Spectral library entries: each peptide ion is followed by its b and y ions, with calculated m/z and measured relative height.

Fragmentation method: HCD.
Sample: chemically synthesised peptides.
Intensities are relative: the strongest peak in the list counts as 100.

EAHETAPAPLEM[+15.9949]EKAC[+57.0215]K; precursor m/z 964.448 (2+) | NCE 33
307.143	26	y2
338.146	100	b3
378.181	23	y3
467.188	70	b4
506.276	18	y4
568.236	50	b5
635.318	6	y5
639.273	75	b6
736.326	5	b7
782.354	10	y6
807.363	17	b8
864.408	24	y15 2+
891.395	4	b16 2+
1121.533	32	y9
1192.570	5	y10
1289.623	79	y11
1360.660	17	y12
1461.708	11	y13
1590.750	9	y14

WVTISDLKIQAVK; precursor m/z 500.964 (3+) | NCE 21
147.113	2	y1
286.155	14	b2
387.203	2	b3
400.274	15	y7 2+
500.287	2	b4
501.303	61	y9 2+
557.845	7	y10 2+
558.361	6	y5
608.369	100	y11 2+
657.903	21	y12 2+
702.346	2	b6
1001.599	2	y9

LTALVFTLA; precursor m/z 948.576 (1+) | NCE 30
203.139	17	y2
215.139	23	b2
286.176	100	b3
304.187	5	y3
399.260	95	b4
451.255	6	y4
498.329	52	b5
645.397	14	b6
746.445	10	b7

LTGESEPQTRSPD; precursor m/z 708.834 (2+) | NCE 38
215.139	15	b2
231.098	13	y2
272.160	2	b3
318.130	4	y3
400.698	12	y7 2+
401.203	5	b4
474.231	7	y4
488.235	1	b5
575.278	10	y5
703.337	5	y6
800.390	100	y7
929.432	9	y8
1016.464	27	y9
1099.538	1	b10
1145.507	4	y10
1186.570	2	b11
1202.528	27	y11
1303.576	6	y12